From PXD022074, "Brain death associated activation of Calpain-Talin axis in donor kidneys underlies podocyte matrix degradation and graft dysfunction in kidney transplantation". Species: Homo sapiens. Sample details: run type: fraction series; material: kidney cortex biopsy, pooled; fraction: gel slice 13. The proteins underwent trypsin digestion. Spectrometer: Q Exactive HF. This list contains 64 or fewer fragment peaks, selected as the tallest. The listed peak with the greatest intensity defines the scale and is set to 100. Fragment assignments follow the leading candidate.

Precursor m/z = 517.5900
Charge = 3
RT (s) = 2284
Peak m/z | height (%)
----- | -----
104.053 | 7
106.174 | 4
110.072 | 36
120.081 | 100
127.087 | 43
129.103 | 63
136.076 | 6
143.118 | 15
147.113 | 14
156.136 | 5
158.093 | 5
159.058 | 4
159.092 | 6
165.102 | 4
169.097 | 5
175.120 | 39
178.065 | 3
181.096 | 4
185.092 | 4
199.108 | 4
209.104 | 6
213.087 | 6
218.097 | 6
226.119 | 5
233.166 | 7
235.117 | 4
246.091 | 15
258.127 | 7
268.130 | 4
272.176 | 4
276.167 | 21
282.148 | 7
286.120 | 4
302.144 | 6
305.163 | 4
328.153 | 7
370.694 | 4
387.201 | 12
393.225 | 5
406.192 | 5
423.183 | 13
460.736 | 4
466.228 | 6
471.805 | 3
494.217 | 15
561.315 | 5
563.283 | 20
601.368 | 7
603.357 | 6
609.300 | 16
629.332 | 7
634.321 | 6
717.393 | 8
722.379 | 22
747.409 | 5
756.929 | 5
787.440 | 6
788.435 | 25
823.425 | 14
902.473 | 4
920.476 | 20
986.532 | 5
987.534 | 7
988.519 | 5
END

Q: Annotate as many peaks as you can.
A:
y1 175.120
y3 393.225
y5 609.300
y6 722.379
y7 823.425
y8 920.476
b2 286.120
b3 423.183
b4 494.217
y1-NH3 158.093
y2-NH3 305.163
y8-H2O 902.473
b7-H2O++ 406.192
a2 258.127
internal PT-H2O 181.096
internal PT 199.108
internal HA 209.104
internal HP 235.117
imm. H 110.072
imm. F 120.081

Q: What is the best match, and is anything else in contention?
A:
  [Delta:H(2)C(2)]-VC[Carbamidomethyl]HAHPTLSEAFR | good, 90%

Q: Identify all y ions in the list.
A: y1, y3, y5, y6, y7 and y8.

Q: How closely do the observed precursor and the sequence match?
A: The expected m/z is 517.5893, making the error +1.4 ppm.

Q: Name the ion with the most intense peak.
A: m/z 120.081, ion imm. F, the immonium ion of phenylalanine.

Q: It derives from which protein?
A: Dihydrolipoyl dehydrogenase, mitochondrial (DLD, P09622), residues 483 to 495.